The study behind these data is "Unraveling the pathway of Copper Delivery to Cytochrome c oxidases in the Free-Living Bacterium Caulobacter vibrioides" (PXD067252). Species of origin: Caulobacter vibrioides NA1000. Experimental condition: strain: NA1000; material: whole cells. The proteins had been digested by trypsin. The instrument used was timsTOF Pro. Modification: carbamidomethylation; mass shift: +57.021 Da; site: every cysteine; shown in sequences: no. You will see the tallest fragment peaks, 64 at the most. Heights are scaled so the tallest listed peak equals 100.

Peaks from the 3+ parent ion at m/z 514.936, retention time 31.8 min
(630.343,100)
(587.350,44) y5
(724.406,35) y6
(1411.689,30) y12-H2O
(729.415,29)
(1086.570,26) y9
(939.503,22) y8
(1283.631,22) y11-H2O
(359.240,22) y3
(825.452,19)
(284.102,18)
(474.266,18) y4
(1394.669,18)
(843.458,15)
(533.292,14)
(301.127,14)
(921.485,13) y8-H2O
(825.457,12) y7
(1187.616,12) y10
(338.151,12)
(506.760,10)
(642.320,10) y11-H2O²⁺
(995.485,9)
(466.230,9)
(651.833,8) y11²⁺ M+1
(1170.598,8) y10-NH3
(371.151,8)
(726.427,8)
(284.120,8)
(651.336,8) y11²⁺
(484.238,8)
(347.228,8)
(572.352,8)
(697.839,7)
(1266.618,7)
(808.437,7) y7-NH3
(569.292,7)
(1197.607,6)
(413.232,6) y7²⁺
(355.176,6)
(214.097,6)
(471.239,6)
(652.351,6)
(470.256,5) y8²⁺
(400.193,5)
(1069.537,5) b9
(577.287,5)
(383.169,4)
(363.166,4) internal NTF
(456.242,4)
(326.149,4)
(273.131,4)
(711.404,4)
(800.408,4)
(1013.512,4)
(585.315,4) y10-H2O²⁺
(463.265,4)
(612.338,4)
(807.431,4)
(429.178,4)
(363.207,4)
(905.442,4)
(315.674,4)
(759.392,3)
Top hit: LQNTFNTHLDIAR
Estimated confidence: high
Also possible: nothing close
Modified residues: none
Molecular formula: C67H107N21O21
Theoretical neutral mass: 1541.7950 Da
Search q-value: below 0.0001
Source protein: Isocitrate lyase (CCNA_01841, A0A0H3C983)
Position in protein: 37-49
Protein's organism: Caulobacter vibrioides
Measured neutral mass: 1541.786 Da
Likely co-fragmented peptide: WNVPADSLK (2+, m/z 515.27): 301.127 is b2, 347.228 is y3, 533.292 is y5, 630.343 is y6, 729.415 is y7, 843.458 is y8